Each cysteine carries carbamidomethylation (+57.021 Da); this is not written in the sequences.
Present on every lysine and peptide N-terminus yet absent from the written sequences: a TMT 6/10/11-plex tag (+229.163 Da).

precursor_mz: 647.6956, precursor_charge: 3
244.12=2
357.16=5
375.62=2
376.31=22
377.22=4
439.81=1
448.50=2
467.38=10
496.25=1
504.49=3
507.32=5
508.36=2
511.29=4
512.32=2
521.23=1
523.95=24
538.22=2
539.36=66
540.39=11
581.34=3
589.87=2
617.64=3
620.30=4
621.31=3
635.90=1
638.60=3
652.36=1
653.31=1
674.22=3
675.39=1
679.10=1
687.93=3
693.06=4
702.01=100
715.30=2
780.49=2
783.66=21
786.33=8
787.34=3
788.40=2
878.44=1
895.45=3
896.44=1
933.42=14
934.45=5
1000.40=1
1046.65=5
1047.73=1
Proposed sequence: EQLDAFIDQLYK
Estimated confidence: secure, 99%
Share of listed intensity explained: 83%; Backbone bonds with an ion: 6 of 11; Organism: Homo sapiens; Neutral mass: 1940.065 Da; Stretches of unproven order: E1-A5, Q9-L10
Labelled peaks:
mz,ion
376.31,y1
377.22,y1 iso1
467.38,b6++
523.95,b7++
539.36,y2
540.39,y2 iso1
581.34,b8++
693.06,b10-H2O++
702.01,b10++
783.66,b11++ or y11-NH3++
786.33,b5
787.34,b5 iso1
895.45,y5
896.44,y5 iso1
933.42,b6
934.45,b6 iso1
1046.65,b7
1047.73,b7 iso1

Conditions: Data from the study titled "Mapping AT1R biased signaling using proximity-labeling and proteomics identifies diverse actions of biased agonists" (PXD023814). Taxonomy: Homo sapiens. Recorded for this sample: material: cells (streptavidin-enriched proximity-labeled proteins); genotype: doxycycline-inducible AT1R-APEX overexpression; extract: biotin-streptavidin enrichment; method: TMT multiplexed labeling, Orbitrap. Enzyme used for proteolysis: trypsin. The experiment used CID for fragmentation. The fragment scans are low resolution (about ±0.5 m/z).